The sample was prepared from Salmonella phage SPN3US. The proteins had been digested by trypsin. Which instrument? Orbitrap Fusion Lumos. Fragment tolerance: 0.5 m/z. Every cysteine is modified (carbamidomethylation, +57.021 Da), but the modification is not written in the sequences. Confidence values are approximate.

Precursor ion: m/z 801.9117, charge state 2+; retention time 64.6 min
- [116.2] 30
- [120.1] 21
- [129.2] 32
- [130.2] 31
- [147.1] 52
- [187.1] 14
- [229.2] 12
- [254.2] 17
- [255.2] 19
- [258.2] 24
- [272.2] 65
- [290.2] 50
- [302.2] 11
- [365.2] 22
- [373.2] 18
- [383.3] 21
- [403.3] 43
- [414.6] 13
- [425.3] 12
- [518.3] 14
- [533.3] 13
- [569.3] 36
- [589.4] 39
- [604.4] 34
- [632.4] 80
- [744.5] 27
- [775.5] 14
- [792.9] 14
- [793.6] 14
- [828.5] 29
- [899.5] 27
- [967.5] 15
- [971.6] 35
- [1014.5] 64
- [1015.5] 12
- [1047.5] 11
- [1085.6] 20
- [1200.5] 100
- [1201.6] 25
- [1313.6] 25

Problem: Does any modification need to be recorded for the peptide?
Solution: Yes. Modification list: methylation on E13.

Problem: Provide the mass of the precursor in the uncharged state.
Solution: 1601.809 Da, from (m/z − 1.00728) × 2.

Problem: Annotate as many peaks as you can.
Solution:
| m/z | ion |
|---|---|
| 147.1 | y1 |
| 290.2 | y2 |
| 403.3 | y3 |
| 518.3 | y4 |
| 589.4 | y5 |
| 775.5 | y7 |
| 971.6 | y9 |
| 744.5 | y13^2 |
| 272.2 | b2 |
| 533.3 | b4 |
| 632.4 | b5 |
| 828.5 | b7 |
| 899.5 | b8 |
| 1014.5 | b9 |
| 1085.6 | b10 |
| 1200.5 | b11 |
| 1313.6 | b12 |
| 129.2 | y1-18 |
| 254.2 | b2-18 |
| 255.2 | b2-17 |
| 604.4 | a5 |
| 792.9 | precursor-18^2 |
| 120.1 | F immonium |
| 1015.5 | b9 iso1 |
| 1201.6 | b11 iso1 |

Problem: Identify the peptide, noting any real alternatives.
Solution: DRFNVPVADADLE[+14.0157]K, 90%

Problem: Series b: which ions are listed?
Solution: b2, b4, b5, b7, b8, b9, b10, b11 and b12.

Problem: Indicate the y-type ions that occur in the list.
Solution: y1, y2, y3, y4, y5, y7, y9 and y13.

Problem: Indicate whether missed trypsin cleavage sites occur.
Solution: The number of missed sites is 1: after R2.